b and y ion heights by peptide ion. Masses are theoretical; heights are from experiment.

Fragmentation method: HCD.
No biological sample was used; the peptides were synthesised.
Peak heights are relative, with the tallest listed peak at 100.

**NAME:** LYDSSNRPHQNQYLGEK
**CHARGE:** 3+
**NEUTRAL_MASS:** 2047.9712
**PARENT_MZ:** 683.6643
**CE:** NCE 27
Ion m/z|Int.|assignment
1440.661|1|b12
1213.596|1|y10
979.484|2|y8
968.451|34|y16 2+
951.940|3|b16 2+
887.419|87|b15 2+
886.919|100|y15 2+
858.908|2|b14 2+
851.426|3|y7
836.390|1|b7
829.406|24|y14 2+
802.366|3|b13 2+
785.890|9|y13 2+
742.374|5|y12 2+
720.834|4|b12 2+
685.352|1|y11 2+
609.324|2|y5
607.302|1|y10 2+
599.784|1|b10 2+
535.754|2|b9 2+
446.261|2|y4
392.182|5|b3
333.177|4|y3
277.155|11|b2
147.113|3|y1

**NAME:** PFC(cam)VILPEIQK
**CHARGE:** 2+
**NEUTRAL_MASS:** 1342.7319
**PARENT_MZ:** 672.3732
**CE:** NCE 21
Ion m/z|Int.|assignment
1246.686|5|y10
1099.618|66|y9
1069.575|4|b9
956.491|4|b8
939.587|54|y8
840.519|89|y7
730.396|73|b6
727.435|79|y6
623.847|17|y10 2+
617.312|62|b5
614.351|100|y5
550.313|21|y9 2+
504.228|72|b4
405.159|61|b3
388.255|12|y3
275.171|5|y2
245.128|47|b2
147.113|9|y1

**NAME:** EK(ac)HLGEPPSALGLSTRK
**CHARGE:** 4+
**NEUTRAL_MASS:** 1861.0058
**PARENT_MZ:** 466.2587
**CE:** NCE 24
Ion m/z|Int.|assignment
932.552|2|y9
845.520|1|y8
774.483|2|y7
736.362|19|b6
661.399|17|y6
656.865|3|y13 2+
629.825|4|b12 2+
628.354|1|y12 2+
607.320|4|b5
604.378|3|y5
601.314|1|b11 2+
578.328|2|y16 3+
563.833|100|y11 2+
550.298|2|b4
544.772|8|b10 2+
521.626|1|y15 3+
515.306|83|y10 2+
509.254|3|b9 2+
491.294|14|y4
466.780|22|y9 2+
437.214|7|b3
423.264|2|y8 2+
417.211|5|b7 2+
404.262|4|y3
387.745|4|y7 2+
376.224|77|y11 3+
368.685|8|b6 2+
343.873|3|y10 3+
331.203|7|y6 2+
304.164|2|b5 2+
302.692|3|y5 2+
300.155|2|b2
246.150|2|y4 2+

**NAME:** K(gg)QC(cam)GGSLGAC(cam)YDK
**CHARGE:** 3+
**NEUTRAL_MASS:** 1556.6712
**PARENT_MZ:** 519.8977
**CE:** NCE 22
Ion m/z|Int.|assignment
913.408|2|y8
902.415|2|b8
845.393|7|b7
826.376|8|y7
732.309|38|b6
713.292|100|y6
706.290|1|b12 2+
656.271|15|y5
645.277|7|b5
594.245|4|y11 2+
588.256|1|b4
585.234|16|y4
514.229|21|y10 2+
487.230|2|b9 2+
457.208|2|y8 2+
451.711|4|b8 2+
425.203|4|y3
423.200|7|b7 2+
413.692|14|y7 2+
371.204|3|b2
366.658|6|b6 2+
357.150|12|y6 2+
328.639|3|y5 2+
323.142|1|b5 2+
293.121|2|y4 2+
262.140|2|y2
147.113|1|y1

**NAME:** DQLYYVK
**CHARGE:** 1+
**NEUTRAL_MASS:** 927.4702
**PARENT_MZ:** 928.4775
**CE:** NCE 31
Ion m/z|Int.|assignment
813.451|8|y6
685.392|9|y5
683.304|10|b5
572.308|28|y4
520.240|39|b4
409.245|33|y3
357.177|100|b3
246.181|10|y2
244.093|76|b2
147.113|11|y1

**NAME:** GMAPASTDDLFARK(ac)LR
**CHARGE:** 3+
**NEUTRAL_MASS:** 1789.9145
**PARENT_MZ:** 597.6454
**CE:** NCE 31
Ion m/z|Int.|assignment
801.934|23|y14 2+
766.415|100|y13 2+
717.889|60|y12 2+
682.370|56|y11 2+
638.854|10|y10 2+
588.330|4|y9 2+
530.817|11|y8 2+
473.303|12|y7 2+
260.106|4|b3
189.069|19|b2
175.119|3|y1